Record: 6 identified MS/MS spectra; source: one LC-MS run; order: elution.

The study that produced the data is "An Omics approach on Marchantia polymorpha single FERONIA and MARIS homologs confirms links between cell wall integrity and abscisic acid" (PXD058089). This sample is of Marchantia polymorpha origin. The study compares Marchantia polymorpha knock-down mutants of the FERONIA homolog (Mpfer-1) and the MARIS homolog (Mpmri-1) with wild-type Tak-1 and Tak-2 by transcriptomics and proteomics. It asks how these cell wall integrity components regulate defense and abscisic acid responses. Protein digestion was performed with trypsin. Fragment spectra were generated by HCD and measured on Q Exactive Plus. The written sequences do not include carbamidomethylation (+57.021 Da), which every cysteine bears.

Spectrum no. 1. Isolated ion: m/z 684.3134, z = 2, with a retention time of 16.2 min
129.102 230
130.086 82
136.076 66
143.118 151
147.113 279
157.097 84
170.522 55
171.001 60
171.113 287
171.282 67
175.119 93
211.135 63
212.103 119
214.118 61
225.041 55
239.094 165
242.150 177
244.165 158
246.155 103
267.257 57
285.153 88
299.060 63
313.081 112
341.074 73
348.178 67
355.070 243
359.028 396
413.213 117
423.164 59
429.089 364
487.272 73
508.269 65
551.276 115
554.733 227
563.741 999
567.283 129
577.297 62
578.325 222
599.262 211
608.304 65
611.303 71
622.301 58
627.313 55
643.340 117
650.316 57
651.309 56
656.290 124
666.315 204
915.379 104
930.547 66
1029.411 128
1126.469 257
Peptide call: GLAPNSGN(deam)GADHEK, 95%
Modifications: deamidation on N8
Formula: C55H86N18O23
Cleavages seen: 5 of 13
Neutral mass: 1366.612 Da
Annotation: 129.102: y1-H2O, 130.086: y1-NH3, 143.118: a2, 147.113: y1, 171.113: b2, 212.103: internal PN, 242.150: b3, 413.213: y3, 554.733: y11-H2O++, 563.741: y11++, 599.262: y12++, 915.379: y9, 1126.469: y11

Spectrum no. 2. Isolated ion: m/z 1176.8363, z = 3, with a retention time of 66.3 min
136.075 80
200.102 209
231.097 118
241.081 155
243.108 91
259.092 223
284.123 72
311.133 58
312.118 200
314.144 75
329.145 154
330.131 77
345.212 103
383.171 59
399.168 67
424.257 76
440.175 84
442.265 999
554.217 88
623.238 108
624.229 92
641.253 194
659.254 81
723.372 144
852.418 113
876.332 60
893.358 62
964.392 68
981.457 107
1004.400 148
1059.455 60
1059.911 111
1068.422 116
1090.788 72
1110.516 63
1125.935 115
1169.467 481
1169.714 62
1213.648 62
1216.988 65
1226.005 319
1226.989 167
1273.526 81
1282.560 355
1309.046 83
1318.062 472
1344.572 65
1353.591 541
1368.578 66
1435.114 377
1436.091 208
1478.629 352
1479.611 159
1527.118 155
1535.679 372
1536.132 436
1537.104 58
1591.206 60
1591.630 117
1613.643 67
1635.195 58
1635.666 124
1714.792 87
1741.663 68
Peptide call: EEAQNSYAALLSDQHEEEDEEEEEGSHPPTK as its M+1 isotope, 99%
Modifications: none
Formula: C145H215N39O64
Cleavages seen: 20 of 30
Neutral mass: 3527.487 Da (M+1 peak)
Annotation: 136.075: immonium Y, 200.102: internal AQ, 231.097: a2, 241.081: b2-H2O, 243.108: internal QN, 259.092: b2, 311.133: internal EAQ-H2O, 312.118: b3-H2O, 314.144: internal AQN, 329.145: internal EAQ, 330.131: b3, 345.212: y3, 424.257: y4-H2O, 440.175: b4-H2O, 442.265: y4, 554.217: b5-H2O, 641.253: b6-H2O, 659.254: b6, 723.372: y7, 852.418: y8, 876.332: b8-NH3, 893.358: b8, 964.392: b9, 981.457: y9, 1004.400: y17++, 1059.455: b10-H2O, 1059.911: y18-NH3++, 1068.422: y18++, 1110.516: y10, 1125.935: y19++, 1169.467: y20++, 1216.988: y21-H2O++, 1226.005: y21++, 1273.526: y22-H2O++, 1282.560: y22++, 1309.046: y23-H2O++, 1318.062: y23++, 1344.572: y24-H2O++, 1353.591: y24++, 1368.578: y12, 1435.114: y25++, 1478.629: y26++, 1527.118: y27-NH3++, 1535.679: y27++, 1635.195: y29++

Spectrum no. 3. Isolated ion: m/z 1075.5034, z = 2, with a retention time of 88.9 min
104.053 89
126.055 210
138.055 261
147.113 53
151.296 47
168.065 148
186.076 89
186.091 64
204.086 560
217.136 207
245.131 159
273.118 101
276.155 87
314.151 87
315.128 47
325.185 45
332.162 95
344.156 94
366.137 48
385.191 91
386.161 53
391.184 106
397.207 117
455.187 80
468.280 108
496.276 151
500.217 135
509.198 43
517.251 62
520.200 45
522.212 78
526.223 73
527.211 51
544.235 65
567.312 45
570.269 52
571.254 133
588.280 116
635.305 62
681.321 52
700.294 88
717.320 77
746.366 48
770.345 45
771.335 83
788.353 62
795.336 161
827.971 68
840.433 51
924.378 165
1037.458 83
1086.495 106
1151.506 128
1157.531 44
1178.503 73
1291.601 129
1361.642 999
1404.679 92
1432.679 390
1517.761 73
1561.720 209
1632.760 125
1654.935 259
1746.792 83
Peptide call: MLSANAEAPLNIECLMDEK as its M+1 isotope, 99%
Modifications: only the fixed ones
Formula: C89H149N23O32S3
Cleavages seen: 15 of 18
Neutral mass: 2148.992 Da (M+1 peak)
Annotation: 104.053: immonium M, 147.113: y1, 217.136: a2, 245.131: b2, 273.118: internal SAN, 276.155: y2, 314.151: b3-H2O, 315.128: internal NAE, 325.185: internal PLN, 332.162: b3, 344.156: internal SANA, 385.191: b4-H2O, 391.184: y3, 500.217: b5-NH3, 567.312: internal PLNIE, 570.269: b6-H2O, 571.254: b6-NH3, 588.280: b6, 635.305: y5, 681.321: y11++, 700.294: b7-NH3, 717.320: b7, 770.345: b8-H2O, 771.335: b8-NH3, 788.353: b8, 795.336: y6, 924.378: y7, 1037.458: y8, 1151.506: y9, 1361.642: y11, 1432.679: y12, 1561.720: y13, 1632.760: y14, 1746.792: y15

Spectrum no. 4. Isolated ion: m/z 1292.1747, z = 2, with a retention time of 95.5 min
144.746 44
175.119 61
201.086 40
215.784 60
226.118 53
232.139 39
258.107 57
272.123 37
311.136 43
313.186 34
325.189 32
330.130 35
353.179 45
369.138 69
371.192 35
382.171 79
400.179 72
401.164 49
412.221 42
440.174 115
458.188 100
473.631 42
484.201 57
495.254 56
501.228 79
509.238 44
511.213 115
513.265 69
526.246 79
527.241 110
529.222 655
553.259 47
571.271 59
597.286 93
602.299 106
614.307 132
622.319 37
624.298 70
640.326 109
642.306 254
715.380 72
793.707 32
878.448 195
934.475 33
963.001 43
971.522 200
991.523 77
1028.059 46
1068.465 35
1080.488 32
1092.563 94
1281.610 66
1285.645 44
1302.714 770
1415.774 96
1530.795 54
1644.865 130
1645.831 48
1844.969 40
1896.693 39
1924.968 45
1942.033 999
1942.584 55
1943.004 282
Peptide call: AAEEGAIPSLNDIPLTLYINQQGR, 99%
Modifications: none
Formula: C113H183N31O38
Cleavages seen: 17 of 23
Neutral mass: 2582.335 Da
Cleavage: one end was not made by the enzyme
Annotation: 175.119: y1, 201.086: internal AE, 232.139: y2, 258.107: internal EGA, 272.123: b3, 330.130: internal AEE, 371.192: internal EGAI, 401.164: b4, 440.174: b5-H2O, 458.188: b5, 501.228: a6, 511.213: b6-H2O, 527.241: internal PSLND, 529.222: b6, 602.299: y5, 614.307: a7, 624.298: b7-H2O, 640.326: internal PSLNDI, 642.306: b7, 715.380: y6, 878.448: y7, 963.001: y17-NH3++, 971.522: y17++, 991.523: y8, 1028.059: y18++, 1092.563: y9, 1281.610: b13, 1302.714: y11, 1415.774: y12, 1530.795: y13, 1644.865: y14, 1844.969: y16, 1942.033: y17

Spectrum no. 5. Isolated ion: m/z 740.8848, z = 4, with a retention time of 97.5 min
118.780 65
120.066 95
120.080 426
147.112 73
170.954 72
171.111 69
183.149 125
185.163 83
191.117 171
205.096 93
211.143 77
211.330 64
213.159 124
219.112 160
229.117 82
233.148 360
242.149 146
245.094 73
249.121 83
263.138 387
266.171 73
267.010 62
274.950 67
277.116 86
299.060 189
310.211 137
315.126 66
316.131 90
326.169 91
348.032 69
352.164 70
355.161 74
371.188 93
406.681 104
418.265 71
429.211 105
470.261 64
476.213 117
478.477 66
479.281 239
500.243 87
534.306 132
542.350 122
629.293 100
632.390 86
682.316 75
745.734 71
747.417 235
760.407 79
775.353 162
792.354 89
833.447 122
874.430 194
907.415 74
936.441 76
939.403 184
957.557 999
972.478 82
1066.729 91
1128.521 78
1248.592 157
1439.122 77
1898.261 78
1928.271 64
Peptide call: AFADALDAVPM(ox)ALAENSGLQPIDTLTAVK as its M+2 isotope, 85%
Modifications: oxidation on M11
Formula: C130H212N32O44S
Cleavages seen: 9 of 28
Neutral mass: 2959.510 Da (M+2 peak)
Annotation: 120.080: immonium F, 147.112: y1, 191.117: a2, 219.112: b2, 316.131: internal PM(ox)A, 326.169: internal PID, 371.188: internal ADAL, 418.265: y4, 476.213: b5, 479.281: y9++, 534.306: y10-H2O++, 629.293: internal PM(ox)ALAE, 632.390: y6, 747.417: y7, 775.353: b8, 874.430: b9, 957.557: y9

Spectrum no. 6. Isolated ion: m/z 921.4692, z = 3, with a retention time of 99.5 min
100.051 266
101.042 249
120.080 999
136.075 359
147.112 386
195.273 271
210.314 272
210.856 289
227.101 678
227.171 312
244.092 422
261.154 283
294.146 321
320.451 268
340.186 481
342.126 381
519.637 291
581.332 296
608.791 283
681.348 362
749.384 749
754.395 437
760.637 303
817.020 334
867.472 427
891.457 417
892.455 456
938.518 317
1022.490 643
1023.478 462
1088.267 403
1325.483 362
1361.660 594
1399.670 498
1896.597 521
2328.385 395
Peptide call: ILSDPDLLAAFQDPEIMAALQDVM(ox)K as its M+2 isotope, 90%
Modifications: oxidation on M24
Formula: C122H198N28O40S2
Cleavages seen: 9 of 24
Neutral mass: 2761.386 Da (M+2 peak)
Annotation: 120.080: immonium F, 147.112: y1, 294.146: y2, 340.186: internal PEI, 342.126: internal DPE, 681.348: y12++, 749.384: y6, 754.395: b7, 867.472: b8, 891.457: y8, 892.455: y8 13C, 938.518: b9, 1022.490: y9, 1361.660: y12